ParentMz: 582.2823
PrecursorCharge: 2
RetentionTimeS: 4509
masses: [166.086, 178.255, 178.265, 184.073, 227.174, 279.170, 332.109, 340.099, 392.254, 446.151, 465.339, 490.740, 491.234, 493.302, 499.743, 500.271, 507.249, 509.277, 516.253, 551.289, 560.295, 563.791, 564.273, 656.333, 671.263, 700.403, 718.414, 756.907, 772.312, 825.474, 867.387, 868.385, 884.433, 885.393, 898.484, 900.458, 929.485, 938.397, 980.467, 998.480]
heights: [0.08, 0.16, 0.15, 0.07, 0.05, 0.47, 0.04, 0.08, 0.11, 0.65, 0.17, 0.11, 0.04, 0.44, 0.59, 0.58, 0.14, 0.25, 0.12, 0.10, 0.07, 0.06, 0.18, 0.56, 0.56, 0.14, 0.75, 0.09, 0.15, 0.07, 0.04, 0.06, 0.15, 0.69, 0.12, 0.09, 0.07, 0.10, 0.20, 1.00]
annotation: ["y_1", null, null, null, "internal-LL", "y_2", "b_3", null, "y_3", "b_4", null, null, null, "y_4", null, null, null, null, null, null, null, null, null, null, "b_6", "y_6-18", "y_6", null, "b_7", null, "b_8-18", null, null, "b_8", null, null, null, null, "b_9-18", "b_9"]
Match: SEDNPQTLLF (confidence 99%)
PTMs: none
Formula: C51H78N12O19
Precursor mass error: -0.5 ppm
Explained intensity: 56%
Precursor neutral mass: 1162.550 Da
Order not fixed by the main ion series: S1-D3, P5-Q6

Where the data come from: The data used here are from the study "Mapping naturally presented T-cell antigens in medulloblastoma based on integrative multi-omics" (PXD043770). Organism of origin: Homo sapiens. Sample conditions: material: brain tumor tissue; clinical group: medulloblastoma; extract: HLA class I immunoprecipitation (W6/32). Data were acquired on peptides that had not been treated with a protease. The fragmentation method was CID, and the measurements were made on Orbitrap Fusion Lumos.